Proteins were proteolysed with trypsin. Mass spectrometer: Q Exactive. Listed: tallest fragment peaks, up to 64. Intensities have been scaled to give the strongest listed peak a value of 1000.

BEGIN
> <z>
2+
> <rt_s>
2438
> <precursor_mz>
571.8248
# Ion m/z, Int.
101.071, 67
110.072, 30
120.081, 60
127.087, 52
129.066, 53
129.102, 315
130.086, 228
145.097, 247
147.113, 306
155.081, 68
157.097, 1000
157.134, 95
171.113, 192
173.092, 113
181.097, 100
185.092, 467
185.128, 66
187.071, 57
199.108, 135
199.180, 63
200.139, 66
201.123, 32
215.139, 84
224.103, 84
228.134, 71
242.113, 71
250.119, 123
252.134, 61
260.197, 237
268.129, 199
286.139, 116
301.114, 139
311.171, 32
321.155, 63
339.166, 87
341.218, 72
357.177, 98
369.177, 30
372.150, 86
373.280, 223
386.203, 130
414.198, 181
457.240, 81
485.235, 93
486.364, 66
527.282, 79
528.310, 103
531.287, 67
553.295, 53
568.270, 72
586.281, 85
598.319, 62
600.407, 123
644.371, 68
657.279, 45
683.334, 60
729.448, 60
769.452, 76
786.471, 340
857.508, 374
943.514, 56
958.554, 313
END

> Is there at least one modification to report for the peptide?
No, none.

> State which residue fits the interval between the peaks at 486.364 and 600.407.
A difference of 114.043 is observed; it matches asparagine (N), residue mass 114.043.

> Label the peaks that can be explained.
y1 147.113, y2 260.197, y3 373.280, y4 486.364, y5 600.407, y6 729.448, y7 786.471, y8 857.508, y9 958.554, y10²⁺ 528.310, b2 185.092, b3 286.139, b4 357.177, b5 414.198, b7 657.279, y1-H2O 129.102, y1-NH3 130.086, b3-H2O 268.129, b4-H2O 339.166, a2 157.097, a5 386.203, internal-AG-CO 101.071, internal-AG 129.066, internal-TA-CO 145.097, internal-TA-H2O 155.081, internal-PT-CO 171.113, internal-TA 173.092, internal-PT-H2O 181.097, internal-GE 187.071, internal-PT 199.108, internal-NI-CO 200.139, internal-NI 228.134, internal-GEN 301.114, internal-NIL 341.218, internal-AGEN 372.150

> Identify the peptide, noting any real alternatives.
- SPTAGENILLK (99%)

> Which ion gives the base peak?
m/z 157.097 is a2: the first 2 residues (SP), charge 1+, minus CO.